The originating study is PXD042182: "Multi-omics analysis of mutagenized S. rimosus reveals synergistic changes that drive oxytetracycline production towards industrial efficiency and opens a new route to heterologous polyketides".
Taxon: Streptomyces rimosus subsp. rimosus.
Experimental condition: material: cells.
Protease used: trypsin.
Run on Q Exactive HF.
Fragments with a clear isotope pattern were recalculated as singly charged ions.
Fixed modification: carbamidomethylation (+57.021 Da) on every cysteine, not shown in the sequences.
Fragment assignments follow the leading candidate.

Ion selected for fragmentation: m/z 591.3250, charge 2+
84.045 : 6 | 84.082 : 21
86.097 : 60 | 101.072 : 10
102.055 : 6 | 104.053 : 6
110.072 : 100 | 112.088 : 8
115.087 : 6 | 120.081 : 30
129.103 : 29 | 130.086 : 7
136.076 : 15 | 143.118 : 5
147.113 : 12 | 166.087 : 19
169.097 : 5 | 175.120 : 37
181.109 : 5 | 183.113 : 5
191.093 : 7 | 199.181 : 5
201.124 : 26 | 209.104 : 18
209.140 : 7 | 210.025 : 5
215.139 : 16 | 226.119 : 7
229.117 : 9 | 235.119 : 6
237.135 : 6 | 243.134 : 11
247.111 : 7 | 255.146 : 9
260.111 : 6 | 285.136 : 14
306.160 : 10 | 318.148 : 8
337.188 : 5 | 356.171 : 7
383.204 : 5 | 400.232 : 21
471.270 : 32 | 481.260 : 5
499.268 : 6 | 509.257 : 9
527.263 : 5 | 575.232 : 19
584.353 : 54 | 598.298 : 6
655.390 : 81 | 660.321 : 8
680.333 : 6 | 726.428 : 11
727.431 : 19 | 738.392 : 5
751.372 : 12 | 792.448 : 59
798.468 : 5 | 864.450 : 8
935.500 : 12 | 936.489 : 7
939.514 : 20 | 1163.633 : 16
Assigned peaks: {"y1 +R": 175.120, "y4 +PAG": 400.232, "y5 +A": 471.270, "y6 +I": 584.353, "y7 +A": 655.390, "y8 +H": 792.448, "y9 +F": 939.514, "b2 +EL": 243.134, "b4 +FH": 527.263, "b5 +A": 598.298, "y4-NH3": 383.204, "b4-H2O": 509.257, "a1": 102.055, "a2": 215.139, "a4": 499.268, "internal AP": 169.097, "internal HA-CO": 181.109, "internal HA": 209.104, "internal PAG": 226.119, "internal FH": 285.136, "internal FHA": 356.171, "Imm-E-H2O": 84.045, "Imm-L/I": 86.097, "Imm-H": 110.072, "Imm-R-NH3": 112.088, "Imm-F": 120.081}
Putative peptide: ELFHAIAPAGR
Confidence: near certain
Modified residues: none
Formula: C54H84N16O14
Error: +0.1 ppm
Backbone bonds with an ion: 7 of 10
Protein's organism: Streptomyces rimosus